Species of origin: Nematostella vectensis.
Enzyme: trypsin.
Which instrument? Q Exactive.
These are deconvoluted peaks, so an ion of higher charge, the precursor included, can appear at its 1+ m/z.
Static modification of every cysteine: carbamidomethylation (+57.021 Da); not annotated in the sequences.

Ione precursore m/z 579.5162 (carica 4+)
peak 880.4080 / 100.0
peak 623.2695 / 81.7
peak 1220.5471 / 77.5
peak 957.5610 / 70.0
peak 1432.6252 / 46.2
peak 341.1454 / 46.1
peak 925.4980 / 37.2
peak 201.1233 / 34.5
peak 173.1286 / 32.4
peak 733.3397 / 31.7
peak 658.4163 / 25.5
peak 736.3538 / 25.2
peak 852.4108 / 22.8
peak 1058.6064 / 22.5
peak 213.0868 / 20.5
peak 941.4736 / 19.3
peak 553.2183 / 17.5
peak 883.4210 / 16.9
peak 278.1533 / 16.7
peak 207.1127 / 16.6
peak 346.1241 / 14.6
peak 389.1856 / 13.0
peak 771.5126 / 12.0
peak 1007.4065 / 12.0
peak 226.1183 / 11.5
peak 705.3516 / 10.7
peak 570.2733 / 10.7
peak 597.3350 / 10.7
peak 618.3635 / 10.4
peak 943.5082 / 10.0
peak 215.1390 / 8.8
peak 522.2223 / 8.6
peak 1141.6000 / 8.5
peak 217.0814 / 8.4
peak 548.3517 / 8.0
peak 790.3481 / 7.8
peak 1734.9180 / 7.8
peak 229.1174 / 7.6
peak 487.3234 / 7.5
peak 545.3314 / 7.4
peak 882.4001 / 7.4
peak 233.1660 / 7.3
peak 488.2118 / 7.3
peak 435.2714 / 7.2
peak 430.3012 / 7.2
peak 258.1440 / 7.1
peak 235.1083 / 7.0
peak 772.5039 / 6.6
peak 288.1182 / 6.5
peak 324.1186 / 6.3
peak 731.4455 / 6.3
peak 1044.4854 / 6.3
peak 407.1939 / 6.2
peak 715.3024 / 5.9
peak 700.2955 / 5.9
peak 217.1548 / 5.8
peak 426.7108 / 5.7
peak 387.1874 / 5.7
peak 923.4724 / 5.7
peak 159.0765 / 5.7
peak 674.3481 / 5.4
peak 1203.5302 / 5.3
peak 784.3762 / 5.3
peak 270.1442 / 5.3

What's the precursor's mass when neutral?
That works out to 2314.036 Da: (m/z − 1.00728) × 4.

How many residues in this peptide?
Its length is 18 residues.

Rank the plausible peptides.
* FREHYFPQDPDFITDEMK | very strong

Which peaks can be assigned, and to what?
213.0868 [internal DP]; 215.1390 [internal IT]; 217.0814 [internal TD]; 226.1183 [internal PQ]; 278.1533 [y2]; 341.1454 [internal PQD]; 346.1241 [internal TDE]; 389.1856 [y3-H2O]; 407.1939 [y3]; 488.2118 [internal FPQD]; 522.2223 [y4]; 570.2733 [b4]; 623.2695 [y5]; 700.2955 [internal PQDPDF]; 733.3397 [b5]; 736.3538 [y6]; 790.3481 [b12^2+]; 852.4108 [a6]; 880.4080 [b6]; 883.4210 [y7]; 1203.5302 [b9-NH3]; 1220.5471 [b9]; 1432.6252 [b11]

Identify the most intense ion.
For m/z 880.4080, the assignment is b6: the first 6 residues (FREHYF), charge 1+.

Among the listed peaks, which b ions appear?
b4, b5, b6, b9, b11 and b12.

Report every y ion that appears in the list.
y2, y3, y4, y5, y6 and y7.